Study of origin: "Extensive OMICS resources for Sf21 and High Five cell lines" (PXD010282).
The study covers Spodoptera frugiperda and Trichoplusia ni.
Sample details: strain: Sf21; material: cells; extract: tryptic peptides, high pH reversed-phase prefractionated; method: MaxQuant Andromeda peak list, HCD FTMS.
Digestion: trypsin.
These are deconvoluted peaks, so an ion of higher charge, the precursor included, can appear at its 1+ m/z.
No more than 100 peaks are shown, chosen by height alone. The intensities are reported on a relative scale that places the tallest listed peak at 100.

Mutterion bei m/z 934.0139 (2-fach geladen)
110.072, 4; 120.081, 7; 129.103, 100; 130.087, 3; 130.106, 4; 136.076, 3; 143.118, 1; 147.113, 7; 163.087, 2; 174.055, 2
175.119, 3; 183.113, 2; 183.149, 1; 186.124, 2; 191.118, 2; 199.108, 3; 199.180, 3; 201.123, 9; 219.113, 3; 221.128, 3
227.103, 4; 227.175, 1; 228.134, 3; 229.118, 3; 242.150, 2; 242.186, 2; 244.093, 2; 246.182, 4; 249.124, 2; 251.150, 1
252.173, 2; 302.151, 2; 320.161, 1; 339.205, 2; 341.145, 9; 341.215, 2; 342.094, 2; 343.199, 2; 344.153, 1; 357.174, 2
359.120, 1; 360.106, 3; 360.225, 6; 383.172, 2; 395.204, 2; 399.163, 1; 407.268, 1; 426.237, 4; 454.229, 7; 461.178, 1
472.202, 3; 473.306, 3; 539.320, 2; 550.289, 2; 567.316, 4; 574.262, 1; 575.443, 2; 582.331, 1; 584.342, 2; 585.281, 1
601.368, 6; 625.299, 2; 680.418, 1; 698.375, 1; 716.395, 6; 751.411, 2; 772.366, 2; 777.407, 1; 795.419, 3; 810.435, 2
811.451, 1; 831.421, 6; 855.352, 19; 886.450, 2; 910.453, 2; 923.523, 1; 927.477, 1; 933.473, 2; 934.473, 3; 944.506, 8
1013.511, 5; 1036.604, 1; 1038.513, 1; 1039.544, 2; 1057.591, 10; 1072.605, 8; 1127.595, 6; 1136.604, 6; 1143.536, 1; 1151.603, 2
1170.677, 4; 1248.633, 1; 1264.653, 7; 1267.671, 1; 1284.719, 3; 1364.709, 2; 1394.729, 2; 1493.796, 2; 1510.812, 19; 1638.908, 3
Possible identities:
1. DLKPENILLDDQLNVK [0.99]
Modifications: none; Molecular formula: C82H139N21O28; Monoisotopic mass: 1866.0098 Da; Precursor mass error: +1.8 ppm; Observed mass: 1866.013 Da; Order taken from the database: D1-L2, P4-E5
What each peak is: 147.11 y1, 246.18 y2, 360.23 y3, 473.31 y4, 601.37 y5, 716.40 y6, 831.42 y7, 944.51 y8, 1057.59 y9, 1170.68 y10, 1284.72 y11, 1510.81 y13, 1638.91 y14, 229.12 b2, 810.44 b7, 923.52 b8, 1036.60 b9, 1394.73 b12, 129.10 y1-H2O, 130.09 y1-NH3, 343.20 y3-NH3, 584.34 y5-NH3, 927.48 y8-NH3, 1493.80 y13-NH3, 811.45 y14-NH3++, 339.21 b3-H2O, 567.32 b10-H2O++, 201.12 a2, 341.15 int(PEN), 359.12 int(DDQ), 454.23 int(PENI), 472.20 int(LDDQ), 130.11 y1-H2O 13C